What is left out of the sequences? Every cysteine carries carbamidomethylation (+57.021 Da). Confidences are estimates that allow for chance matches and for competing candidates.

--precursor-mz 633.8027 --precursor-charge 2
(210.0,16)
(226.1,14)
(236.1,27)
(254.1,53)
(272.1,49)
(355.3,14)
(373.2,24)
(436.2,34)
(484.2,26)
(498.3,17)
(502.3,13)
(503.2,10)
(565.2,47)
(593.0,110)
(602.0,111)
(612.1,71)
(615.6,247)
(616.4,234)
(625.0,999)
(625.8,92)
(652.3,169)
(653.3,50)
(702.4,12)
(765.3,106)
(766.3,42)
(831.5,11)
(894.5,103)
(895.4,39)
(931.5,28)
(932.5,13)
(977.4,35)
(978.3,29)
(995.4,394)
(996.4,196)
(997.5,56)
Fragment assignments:
y3 +M(+15.99)NR: 436.2
y4 +E: 565.2
y5 +S: 652.3
y6 +I: 765.3
y7 +E: 894.5
y8 +T: 995.4
b3 +(+42.01)-TKT: 373.2
b4 +E: 502.3
b6 +IS: 702.4
b7 +E: 831.5
y8-H2O: 977.4
b2-H2O: 254.1
b4-H2O: 484.2
precursor-H2O^2+: 625.0
y5 isotope: 653.3
y6 isotope: 766.3
y7 isotope: 895.4
y8 isotope: 996.4
Peptide matches:
#1 (+42.01)-TKTEISEM(+15.99)NR | low
#2 TK(+42.01)TEISEM(+15.99)NR | very low
Protein: Keratin, type II cytoskeletal 8 (KRT8, P05787)
Residues: 303-312
Observed mass: 1265.591 Da

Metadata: Origin (species): Homo sapiens. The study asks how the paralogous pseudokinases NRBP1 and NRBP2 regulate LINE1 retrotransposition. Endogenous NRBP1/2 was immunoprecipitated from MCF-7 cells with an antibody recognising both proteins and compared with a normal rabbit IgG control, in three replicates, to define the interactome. The digestion used trypsin. MS2 resolution: low (0.5 m/z tolerance).